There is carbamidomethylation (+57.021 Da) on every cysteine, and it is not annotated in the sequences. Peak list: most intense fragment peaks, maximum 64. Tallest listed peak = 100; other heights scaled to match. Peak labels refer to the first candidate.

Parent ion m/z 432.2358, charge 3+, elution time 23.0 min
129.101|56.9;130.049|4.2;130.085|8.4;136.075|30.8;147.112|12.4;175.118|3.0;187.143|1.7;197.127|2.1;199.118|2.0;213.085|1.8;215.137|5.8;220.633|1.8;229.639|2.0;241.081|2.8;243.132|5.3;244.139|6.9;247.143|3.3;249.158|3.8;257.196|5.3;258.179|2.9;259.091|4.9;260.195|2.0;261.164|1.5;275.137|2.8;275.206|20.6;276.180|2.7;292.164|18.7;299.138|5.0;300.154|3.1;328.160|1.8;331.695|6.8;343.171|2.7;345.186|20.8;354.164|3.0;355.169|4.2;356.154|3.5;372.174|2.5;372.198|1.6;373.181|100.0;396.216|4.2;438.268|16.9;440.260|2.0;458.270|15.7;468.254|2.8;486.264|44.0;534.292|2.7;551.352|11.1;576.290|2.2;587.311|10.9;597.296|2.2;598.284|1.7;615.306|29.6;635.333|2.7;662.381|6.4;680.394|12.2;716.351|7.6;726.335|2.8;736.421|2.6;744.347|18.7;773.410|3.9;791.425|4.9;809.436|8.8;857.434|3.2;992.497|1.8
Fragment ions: 147.112 [y1 +K] | 275.206 [y2 +K] | 438.268 [y3 +Y] | 551.352 [y4 +L] | 276.180 [y4²⁺] | 680.394 [y5 +E] | 809.436 [y6 +E] | 244.139 [b2 +RS] | 373.181 [b3 +E] | 486.264 [b4 +I] | 615.306 [b5 +E] | 744.347 [b6 +E] | 857.434 [b7 +L] | 129.101 [y1-H2O] | 130.085 [y1-NH3] | 257.196 [y2-H2O] | 258.179 [y2-NH3] | 662.381 [y5-H2O] | 331.695 [y5-H2O²⁺] | 791.425 [y6-H2O] | 396.216 [y6-H2O²⁺] | 355.169 [b3-H2O] | 356.154 [b3-NH3] | 468.254 [b4-H2O] | 597.296 [b5-H2O] | 598.284 [b5-NH3] | 726.335 [b6-H2O] | 345.186 [a3] | 458.270 [a4] | 587.311 [a5] | 716.351 [a6] | 215.137 [int. EI-CO] | 241.081 [int. EE-H2O] | 243.132 [int. EI] | 259.091 [int. EE] | 292.164 [int. YK] | 354.164 [int. EIE-H2O] | 372.174 [int. EIE] | 534.292 [int. ELYK] | 136.075 [immonium Y]
Sequences that fit:
* RSEIEELYKK (near certain)
Elemental formula: C57H95N15O19; Calculated monoisotopic mass: 1293.6929 Da; Precursor mass error: -5.6 ppm; Explained intensity: 90%; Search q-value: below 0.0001; Species: Flavobacterium johnsoniae; Stretches of unproven order: R1-S2

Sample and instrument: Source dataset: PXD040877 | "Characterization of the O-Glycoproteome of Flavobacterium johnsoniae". Source species: Flavobacterium johnsoniae UW101. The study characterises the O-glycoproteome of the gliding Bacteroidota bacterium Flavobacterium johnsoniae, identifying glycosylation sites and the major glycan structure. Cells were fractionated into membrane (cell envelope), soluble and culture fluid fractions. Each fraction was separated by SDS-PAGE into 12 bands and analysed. Recorded for this sample: strain: UW101; material: soluble fraction; extract: SDS-PAGE gel bands, trypsin digest. Proteolysis was carried out with trypsin. Instrument: Orbitrap Fusion Lumos.